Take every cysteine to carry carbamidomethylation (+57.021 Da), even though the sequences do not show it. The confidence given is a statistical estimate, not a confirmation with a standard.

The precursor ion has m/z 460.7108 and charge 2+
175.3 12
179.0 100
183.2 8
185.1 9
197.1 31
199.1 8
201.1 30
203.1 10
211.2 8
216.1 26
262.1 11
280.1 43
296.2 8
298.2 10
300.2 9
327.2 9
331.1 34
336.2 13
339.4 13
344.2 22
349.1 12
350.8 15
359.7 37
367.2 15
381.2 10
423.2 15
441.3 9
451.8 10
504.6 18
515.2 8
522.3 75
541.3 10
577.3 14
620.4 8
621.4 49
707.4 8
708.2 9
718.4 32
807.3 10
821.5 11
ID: TNQPLSTC 0.99
Calculated monoisotopic mass: 919.4069 Da | Share of listed intensity explained: 37% | Backbone bonds with an ion: 6 of 7 | From protein: Histidine--tRNA ligase, cytoplasmic (Hars1, Q61035) | Residues: 502-509 | Taxon: Mus musculus | Neutral mass: 919.407 Da
Marked peaks: 179.0 is y1, 280.1 is y2, 216.1 is b2, 344.2 is b3, 423.2 is b4-H2O, 367.2 is y3, 577.3 is y5, 349.1 is y3-H2O, 262.1 is y2-H2O, 451.8 is p-H2O++, 327.2 is b3-NH3, 441.3 is b4, 199.1 is b2-NH3

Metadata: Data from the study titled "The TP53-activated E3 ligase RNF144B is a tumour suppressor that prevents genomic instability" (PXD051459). Species of origin: Mus musculus. Sample conditions: material: oncogene-expressing (E1A, HRas G12V) mouse embryonic fibroblasts; genotype: Rnf144b knockdown (shRNA); medium: DMEM with 10% FBS. The digest was prepared with trypsin. Instrument and fragmentation method: Orbitrap Eclipse, HCD. Expect fragment mass errors of up to 0.5 m/z.